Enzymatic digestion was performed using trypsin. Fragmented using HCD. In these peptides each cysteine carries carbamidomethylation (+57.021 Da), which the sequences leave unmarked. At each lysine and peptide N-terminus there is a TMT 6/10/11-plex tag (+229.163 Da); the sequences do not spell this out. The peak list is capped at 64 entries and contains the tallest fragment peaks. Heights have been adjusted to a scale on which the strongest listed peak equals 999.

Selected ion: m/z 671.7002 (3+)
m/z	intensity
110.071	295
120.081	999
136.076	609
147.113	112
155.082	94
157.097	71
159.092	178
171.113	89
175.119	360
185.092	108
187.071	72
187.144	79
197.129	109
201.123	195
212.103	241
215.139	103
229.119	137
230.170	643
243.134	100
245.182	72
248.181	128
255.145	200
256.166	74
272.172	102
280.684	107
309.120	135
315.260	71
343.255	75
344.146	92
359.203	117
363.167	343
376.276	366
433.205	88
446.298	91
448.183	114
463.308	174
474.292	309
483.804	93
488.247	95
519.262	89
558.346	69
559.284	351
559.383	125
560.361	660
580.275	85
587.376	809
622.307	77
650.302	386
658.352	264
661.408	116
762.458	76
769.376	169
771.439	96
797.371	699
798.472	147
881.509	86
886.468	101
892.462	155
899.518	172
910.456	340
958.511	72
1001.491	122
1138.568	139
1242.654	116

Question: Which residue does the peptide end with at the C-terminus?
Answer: Lysine (K).

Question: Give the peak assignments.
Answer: y1 +K 376.276 | y2 +S 463.308 | y3 +P 560.361 | y3(2+) 280.684 | y4 +T 661.408 | y5 +T 762.458 | b3 +DSS 519.262 | b4 +M 650.302 | b5 +F 797.371 | b6 +L 910.456 | b8 +ID 1138.568 | y3-NH3(2+) 272.172 | a4 622.307 | a5 769.376 | imm(F) 120.081 | tag ion 230.170

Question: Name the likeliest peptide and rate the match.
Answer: DSSMFLIDLTTPSK
Reliability: 0.90
Probably co-isolated: PFLPGGTLDDLVAESPR/3 at m/z 671.70, with y1 175.119 | y3 359.203 | b2 474.292 | y4 488.247 | y5 559.284 | b3 587.376 | y6 658.352 | y7 771.439 | b6 798.472 | y8 886.468 | b7 899.518 | y9 1001.491 | b10 1242.654